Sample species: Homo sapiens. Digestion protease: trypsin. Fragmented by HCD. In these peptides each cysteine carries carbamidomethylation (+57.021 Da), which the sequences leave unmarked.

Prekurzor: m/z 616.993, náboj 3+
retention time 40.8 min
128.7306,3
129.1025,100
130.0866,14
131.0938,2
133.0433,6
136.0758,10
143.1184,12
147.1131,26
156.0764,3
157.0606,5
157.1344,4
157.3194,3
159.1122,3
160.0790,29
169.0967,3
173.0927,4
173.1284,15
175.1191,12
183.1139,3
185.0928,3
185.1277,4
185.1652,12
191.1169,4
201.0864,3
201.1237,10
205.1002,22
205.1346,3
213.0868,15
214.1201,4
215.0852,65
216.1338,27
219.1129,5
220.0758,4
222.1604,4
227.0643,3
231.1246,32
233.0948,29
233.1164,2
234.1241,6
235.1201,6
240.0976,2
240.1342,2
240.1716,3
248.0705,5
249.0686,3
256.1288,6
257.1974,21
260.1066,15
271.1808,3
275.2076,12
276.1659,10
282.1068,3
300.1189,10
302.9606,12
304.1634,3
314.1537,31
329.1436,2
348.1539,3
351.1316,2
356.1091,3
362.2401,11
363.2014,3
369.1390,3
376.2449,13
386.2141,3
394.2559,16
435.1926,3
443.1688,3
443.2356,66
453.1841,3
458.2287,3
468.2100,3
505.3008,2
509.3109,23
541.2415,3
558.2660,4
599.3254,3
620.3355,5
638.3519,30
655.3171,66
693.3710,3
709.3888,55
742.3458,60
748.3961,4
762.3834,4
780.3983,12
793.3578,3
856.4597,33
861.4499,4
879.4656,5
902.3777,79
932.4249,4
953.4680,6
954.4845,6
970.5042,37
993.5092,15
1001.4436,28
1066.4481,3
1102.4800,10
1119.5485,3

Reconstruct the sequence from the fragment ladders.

For precursor m/z 616.993 and charge 3+: neutral mass 1847.957 Da.

y series, C-terminal residue first, counted from water plus a proton (19.018):
y1 147.1131: +128.0953 = K
y2 275.2076: +128.0945 = K
y3 362.2401: +87.0325 = S
y4 509.3109: +147.0708 = F
y5 638.3519: +129.0410 = E
y6 709.3888: +71.0369 = A
y7 856.4597: +147.0709 = F
y8 970.5042: +114.0445 = N
From the final y ion to the full peptide (MH+): 878.46 = an open gap

Here is the b series, read from the N-terminus and starting from a proton (1.007):
b2 257.1974: +256.1901 = perhaps K + K
b3 394.2559: +137.0585 = H
b? 693.3710: +299.1151 = an open gap
b? 780.3983: +87.0273 = S
b? 879.4656: +99.0673 = V
b? 993.5092: +114.0436 = N

The steps fix {256.1901}H{299.1151}SVNFAEFSKK, where a mass stands for residues that they leave open.

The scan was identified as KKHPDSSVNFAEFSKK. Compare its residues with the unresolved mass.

256.1901: KK, 256.190 by calculation
299.1151: PDS, 299.112 by calculation
Whole peptide: calculated 1847.953 Da, measured 1847.957.

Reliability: confident
Marked peaks:
b2²⁺	129.1025
y6	709.3888
y8	970.5042
y7	856.4597
y5	638.3519
y1	147.1131
y4	509.3109
b2	257.1974
b3	394.2559
b9	993.5092
y1-NH3	130.0866
b3-H2O	376.2449
b7	780.3983
y2	275.2076
y3	362.2401
PDS internal	300.1189
y8-NH3	953.4680
b8	879.4656
y5-H2O	620.3355
b8-H2O	861.4499
b7-H2O	762.3834
FAE internal	348.1539
b6	693.3710
PDS-H2O internal	282.1068
b2-NH3	240.1716
FSK internal	363.2014